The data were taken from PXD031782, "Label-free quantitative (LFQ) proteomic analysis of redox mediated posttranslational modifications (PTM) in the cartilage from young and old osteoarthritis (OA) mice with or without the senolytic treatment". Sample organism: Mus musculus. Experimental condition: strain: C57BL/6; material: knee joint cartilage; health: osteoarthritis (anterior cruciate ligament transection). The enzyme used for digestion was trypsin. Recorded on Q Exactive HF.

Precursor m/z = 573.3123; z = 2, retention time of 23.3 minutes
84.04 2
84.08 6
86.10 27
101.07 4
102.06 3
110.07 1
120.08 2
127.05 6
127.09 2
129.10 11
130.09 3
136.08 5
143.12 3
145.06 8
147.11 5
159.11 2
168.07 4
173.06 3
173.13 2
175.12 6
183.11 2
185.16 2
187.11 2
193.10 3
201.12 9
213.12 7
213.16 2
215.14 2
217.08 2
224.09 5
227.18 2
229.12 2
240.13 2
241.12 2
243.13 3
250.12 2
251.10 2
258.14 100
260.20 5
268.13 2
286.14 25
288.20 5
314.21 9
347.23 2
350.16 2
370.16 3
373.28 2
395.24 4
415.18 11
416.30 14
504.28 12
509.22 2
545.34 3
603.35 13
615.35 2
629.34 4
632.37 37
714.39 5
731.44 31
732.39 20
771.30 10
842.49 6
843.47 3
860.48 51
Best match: (cam)-DLEVSEIRK
Confidence: 75%
Also possible: D(cam)LEVSEIRK, probability 10%
The site of the modification is ambiguous.
Protein match: Titin (Ttn, A2ASS6)
Location: 19104-19112
Species: Mus musculus
Fragment matches, assuming the first: 84.04: immonium E-H2O, 84.08: immonium K-NH3, 86.10: immonium L/I, 102.06: immonium E, 129.10: y1-H2O, 130.09: y1-NH3, 145.06: a1, 147.11: y1, 159.11: int VS-CO, 173.06: b1, 187.11: int VS, 201.12: int EV-CO, 215.14: int LE-CO, 217.08: int SE, 229.12: int EV, 243.13: int LE, 258.14: a2, 268.13: b2-H2O, 286.14: b2, 415.18: b3, 416.30: y3, 545.34: y4, 615.35: y5-NH3, 632.37: y5, 731.44: y6, 860.48: y7